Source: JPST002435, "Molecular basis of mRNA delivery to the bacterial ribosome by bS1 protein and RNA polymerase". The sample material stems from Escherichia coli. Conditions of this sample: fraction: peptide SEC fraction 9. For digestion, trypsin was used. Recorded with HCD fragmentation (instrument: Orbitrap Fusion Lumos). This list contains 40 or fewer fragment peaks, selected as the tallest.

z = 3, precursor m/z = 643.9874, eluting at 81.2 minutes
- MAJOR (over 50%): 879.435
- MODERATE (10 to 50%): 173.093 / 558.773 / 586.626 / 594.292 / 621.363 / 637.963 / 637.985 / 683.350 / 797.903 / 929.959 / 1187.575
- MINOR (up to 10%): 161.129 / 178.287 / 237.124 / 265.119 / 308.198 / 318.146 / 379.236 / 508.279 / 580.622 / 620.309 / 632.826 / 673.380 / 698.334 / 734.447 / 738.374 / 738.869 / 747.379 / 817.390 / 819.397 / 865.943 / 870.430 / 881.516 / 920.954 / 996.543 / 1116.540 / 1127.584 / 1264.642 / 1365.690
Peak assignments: no ion series assigned
Sequences that fit: no reliable match
Precursor neutral mass: 1928.940 Da